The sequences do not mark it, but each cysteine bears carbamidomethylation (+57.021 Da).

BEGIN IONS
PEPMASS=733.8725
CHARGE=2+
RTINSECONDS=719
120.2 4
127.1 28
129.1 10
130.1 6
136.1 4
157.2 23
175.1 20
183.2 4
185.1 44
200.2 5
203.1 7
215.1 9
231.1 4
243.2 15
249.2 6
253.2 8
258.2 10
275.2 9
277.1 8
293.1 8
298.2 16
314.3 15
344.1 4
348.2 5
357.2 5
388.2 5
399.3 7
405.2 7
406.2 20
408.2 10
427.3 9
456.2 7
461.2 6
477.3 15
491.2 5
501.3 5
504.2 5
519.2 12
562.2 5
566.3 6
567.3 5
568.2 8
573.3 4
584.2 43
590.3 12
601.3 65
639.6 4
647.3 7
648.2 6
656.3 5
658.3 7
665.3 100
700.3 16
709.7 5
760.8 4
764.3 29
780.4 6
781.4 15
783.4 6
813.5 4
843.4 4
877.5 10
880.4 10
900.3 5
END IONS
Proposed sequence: LALEYIVPCM(ox)NK (near certain)
Molecular formula: C65H107N15O19S2
Mass error: -0.3 ppm
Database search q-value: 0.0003
Neutral mass: 1465.730 Da
Order taken from the database: L1-A2, M10-K12
Peak identities:
* 665.3 = y5
* 185.1 = b2
* 764.3 = y6
* 157.2 = a2
* 298.2 = b3
* 243.2 = y2-H2O
* 590.3 = b5
* 408.2 = y3
* 877.5 = y7
* 129.1 = y1-H2O
* 427.3 = b4
* 568.2 = y4
* 399.3 = a4
* 647.3 = y5-H2O
* 136.1 = immonium Y

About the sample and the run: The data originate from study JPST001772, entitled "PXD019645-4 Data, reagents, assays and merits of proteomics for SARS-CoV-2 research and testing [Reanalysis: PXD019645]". Enzyme used for proteolysis: trypsin. Instrument used: Orbitrap Fusion Lumos. Fragment m/z values are accurate only to about 0.5.